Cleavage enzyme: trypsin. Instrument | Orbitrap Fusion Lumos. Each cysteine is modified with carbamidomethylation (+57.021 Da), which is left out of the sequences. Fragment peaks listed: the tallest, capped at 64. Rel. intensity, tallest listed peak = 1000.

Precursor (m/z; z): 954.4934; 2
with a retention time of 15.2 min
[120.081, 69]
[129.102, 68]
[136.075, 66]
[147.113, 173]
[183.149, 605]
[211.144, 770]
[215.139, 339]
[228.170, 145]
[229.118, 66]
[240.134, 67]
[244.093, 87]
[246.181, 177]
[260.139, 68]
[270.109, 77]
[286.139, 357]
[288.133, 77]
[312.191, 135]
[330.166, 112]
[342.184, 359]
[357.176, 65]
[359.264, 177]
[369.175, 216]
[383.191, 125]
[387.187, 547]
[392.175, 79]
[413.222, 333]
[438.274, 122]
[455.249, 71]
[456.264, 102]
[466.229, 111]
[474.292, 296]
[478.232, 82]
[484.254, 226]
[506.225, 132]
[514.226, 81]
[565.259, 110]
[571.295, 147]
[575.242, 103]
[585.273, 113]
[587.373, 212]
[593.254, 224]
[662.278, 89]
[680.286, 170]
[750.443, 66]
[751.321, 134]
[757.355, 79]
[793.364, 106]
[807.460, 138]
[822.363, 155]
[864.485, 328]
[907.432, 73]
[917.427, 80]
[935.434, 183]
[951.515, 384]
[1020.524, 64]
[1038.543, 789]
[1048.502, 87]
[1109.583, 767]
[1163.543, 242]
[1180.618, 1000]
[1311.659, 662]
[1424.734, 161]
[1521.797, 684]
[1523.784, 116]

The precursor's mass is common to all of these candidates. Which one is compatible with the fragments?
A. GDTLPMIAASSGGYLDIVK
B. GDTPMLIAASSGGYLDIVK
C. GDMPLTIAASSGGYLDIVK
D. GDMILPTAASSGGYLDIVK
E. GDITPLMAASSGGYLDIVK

GDITPLMAASSGGYLDIVK (E).

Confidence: almost certain
Interpreted peaks:
mz,ion
147.11,y1
246.18,y2
359.26,y3
474.29,y4
587.37,y5
750.44,y6
807.46,y7
864.49,y8
951.52,y9
1038.54,y10
1109.58,y11
1180.62,y12
1311.66,y13
1424.73,y14
1521.80,y15
286.14,b3
387.19,b4
129.10,y1-H2O
228.17,y2-H2O
369.18,b4-H2O
466.23,b5-H2O
183.15,int(PL-CO)
211.14,int(PL)
215.14,int(IT)
229.12,int(DI)
312.19,int(ITP)
330.17,int(DIT)
342.18,int(PLM)
413.22,int(PLMA)
136.08,imm Y